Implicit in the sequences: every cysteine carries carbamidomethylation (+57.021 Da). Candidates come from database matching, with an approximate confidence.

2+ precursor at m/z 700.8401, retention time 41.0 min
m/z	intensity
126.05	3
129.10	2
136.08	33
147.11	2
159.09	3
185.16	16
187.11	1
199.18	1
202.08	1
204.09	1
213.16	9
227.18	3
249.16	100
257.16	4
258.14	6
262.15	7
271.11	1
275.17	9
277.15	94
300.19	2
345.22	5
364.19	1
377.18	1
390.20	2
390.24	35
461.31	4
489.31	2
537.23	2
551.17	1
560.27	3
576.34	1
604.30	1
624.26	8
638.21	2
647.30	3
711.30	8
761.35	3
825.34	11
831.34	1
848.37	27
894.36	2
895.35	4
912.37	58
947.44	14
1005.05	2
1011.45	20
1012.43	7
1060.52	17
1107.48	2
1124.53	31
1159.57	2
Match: YILVSNSSM(ox)DQK
Reliability: 99%
Mods: oxidation on M9; Monoisotopic mass: 1399.6653 Da; Mass error: +0.2 ppm; Explained intensity: 90%; Backbone bonds with an ion: 10 of 11; Observed mass: 1399.666 Da; Stretches of unproven order: Y1-I2
Fragment assignments: 129.10 = y1-H2O+, 136.08 = immonium Y, 147.11 = y1+, 185.16 = internal LV-CO, 187.11 = internal VS, 199.18 = internal IL-CO, 202.08 = internal SN, 213.16 = internal LV, 227.18 = internal IL, 249.16 = a2+, 257.16 = y2-H2O+, 258.14 = y2-NH3+, 275.17 = y2+, 277.15 = b2+, 300.19 = internal LVS, 390.20 = y3+, 390.24 = b3+, 461.31 = a4+, 489.31 = b4+, 537.23 = y4+, 560.27 = y5-CH4SO+, 576.34 = b5+, 624.26 = y5+, 647.30 = y6-CH4SO+, 711.30 = y6+, 761.35 = y7-CH4SO+, 825.34 = y7+, 848.37 = y8-CH4SO+, 894.36 = y8-H2O+, 895.35 = y8-NH3+, 912.37 = y8+, 947.44 = y9-CH4SO+, 1011.45 = y9+, 1107.48 = y10-NH3+, 1124.53 = y10+

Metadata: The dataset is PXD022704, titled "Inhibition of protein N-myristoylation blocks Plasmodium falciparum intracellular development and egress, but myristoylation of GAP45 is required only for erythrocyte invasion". The biological source of the sample is Plasmodium falciparum 3D7. The study tests how inhibiting N-myristoyltransferase with IMP-1002 during schizogony affects protein myristoylation in synchronized blood-stage Plasmodium falciparum. Parasites were metabolically labelled with the myristic acid analogue YnMyr for 11 hours (34 to 45 hours post-invasion) in the presence of IMP-1002 or DMSO. Labelled proteins were click-tagged, enriched on neutravidin and quantified label-free, with 3 biological replicates each injected 3 times. Saponin-lysed parasites; YnMyr-labelled proteins clicked to AzTB biotin, neutravidin-enriched, reduced, alkylated, on-bead trypsin digested, StageTip desalted; nanoLC C18 50 cm, Q Exactive DDA HCD, label-free quantification. Conditions of this sample: strain: 3D7; material: schizont-stage parasites (saponin-lysed infected erythrocytes); treatment: vehicle (DMSO); time: 11 hours labelling, 34 to 45 hours post-invasion; medium: RPMI 1640 with Albumax II; extract: YnMyr-labelled proteins, neutravidin enriched. The digestion used trypsin. The mass spectrometer was Q Exactive.